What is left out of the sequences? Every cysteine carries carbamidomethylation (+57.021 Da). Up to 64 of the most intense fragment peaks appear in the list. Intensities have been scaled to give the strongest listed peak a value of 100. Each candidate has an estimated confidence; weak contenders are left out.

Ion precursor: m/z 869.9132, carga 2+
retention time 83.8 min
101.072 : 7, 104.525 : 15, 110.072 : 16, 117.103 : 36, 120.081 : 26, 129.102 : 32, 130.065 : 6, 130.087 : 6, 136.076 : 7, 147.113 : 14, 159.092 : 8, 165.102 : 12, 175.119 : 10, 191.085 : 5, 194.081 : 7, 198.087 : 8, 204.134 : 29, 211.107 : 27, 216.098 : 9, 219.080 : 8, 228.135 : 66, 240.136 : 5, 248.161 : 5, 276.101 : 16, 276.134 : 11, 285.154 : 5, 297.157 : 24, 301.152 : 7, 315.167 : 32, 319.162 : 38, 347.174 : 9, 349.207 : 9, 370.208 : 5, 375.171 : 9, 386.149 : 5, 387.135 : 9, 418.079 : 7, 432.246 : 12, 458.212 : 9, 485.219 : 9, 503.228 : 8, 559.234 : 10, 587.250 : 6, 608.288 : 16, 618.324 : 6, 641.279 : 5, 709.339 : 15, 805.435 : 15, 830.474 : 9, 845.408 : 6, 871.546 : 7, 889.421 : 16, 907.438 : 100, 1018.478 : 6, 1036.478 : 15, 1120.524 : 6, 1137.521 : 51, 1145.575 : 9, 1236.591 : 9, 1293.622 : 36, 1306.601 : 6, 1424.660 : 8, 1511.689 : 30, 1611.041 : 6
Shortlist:
- VQSMGVTEPTTGSDTTK, probability 99%
Mods: none; Chemical formula: C70H119N19O30S; Theoretical neutral mass: 1737.8091 Da; Backbone bonds with an ion: 12 of 16; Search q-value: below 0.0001; Protein: Acyl-CoA dehydrogenase (L490_0365, A0ABR4R778); Protein positions: 120-136
Assigned peaks: 907.438 y9, 228.135 b2, 1137.521 y11, 1293.622 y13, 315.167 b3, 129.102 y1-H2O, 1511.689 y15, 211.107 b2-NH3, 297.157 b3-H2O, 889.421 y9-H2O, 276.101 int. SMG, 608.288 y6, 1036.478 y10, 709.339 y7, 147.113 y1, 559.234 int. PTTGSD, 1236.591 y12, 349.207 y3, 216.098 int. QS, 375.171 int. SMGV, 485.219 b5-H2O, 1424.660 y14, 219.080 int. SM, 503.228 b5, 198.087 int. QS-H2O, 101.072 imm(Q), 1018.478 y10-H2O, 130.087 y1-NH3, 191.085 int. SM-CO, 248.161 y2

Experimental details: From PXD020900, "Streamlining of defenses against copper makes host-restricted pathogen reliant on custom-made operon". The biological material was derived from Bordetella bronchiseptica. Sample details: material: cells; medium: Stainer-Scholte medium. Cleaved with trypsin. Which instrument? Q Exactive.